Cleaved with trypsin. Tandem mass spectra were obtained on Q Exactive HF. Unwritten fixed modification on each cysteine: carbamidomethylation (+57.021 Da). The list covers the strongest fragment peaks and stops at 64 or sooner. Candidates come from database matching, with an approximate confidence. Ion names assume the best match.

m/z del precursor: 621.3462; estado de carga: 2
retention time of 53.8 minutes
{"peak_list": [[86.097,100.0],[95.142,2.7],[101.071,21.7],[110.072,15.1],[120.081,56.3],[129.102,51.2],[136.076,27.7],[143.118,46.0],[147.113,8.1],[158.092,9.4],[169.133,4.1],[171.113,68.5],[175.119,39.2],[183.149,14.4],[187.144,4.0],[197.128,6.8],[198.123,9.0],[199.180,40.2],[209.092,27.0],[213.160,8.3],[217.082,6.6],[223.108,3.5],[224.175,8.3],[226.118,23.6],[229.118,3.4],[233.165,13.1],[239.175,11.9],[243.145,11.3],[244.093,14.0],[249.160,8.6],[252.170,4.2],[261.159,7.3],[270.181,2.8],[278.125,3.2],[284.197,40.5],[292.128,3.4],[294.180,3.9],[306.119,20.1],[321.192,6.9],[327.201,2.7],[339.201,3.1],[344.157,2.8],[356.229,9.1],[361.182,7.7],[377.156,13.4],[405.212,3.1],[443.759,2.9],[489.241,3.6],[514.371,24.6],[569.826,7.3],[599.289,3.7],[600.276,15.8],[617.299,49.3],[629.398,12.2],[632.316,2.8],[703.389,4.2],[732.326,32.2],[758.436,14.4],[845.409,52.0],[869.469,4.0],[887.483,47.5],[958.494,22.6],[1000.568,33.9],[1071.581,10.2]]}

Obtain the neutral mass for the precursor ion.
Neutral mass: 1240.678 Da; formula: (m/z − 1.00728) × 2.

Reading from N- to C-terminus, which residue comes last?
The residue is arginine (R).

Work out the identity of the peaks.
86.097  immonium L/I
171.113  b2
845.409  y7
617.299  y5
143.118  a2
284.197  b3
175.119  y1
732.326  y6
958.494  y8
101.071  immonium Q
600.276  y5-NH3
244.093  internal DQ
1071.581  y9
158.092  y1-NH3
213.160  internal VL
361.182  y3
599.289  y5-H2O
489.241  y4
229.118  internal LD
344.157  y3-NH3

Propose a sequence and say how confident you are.
  AVLILDQQGER (99%)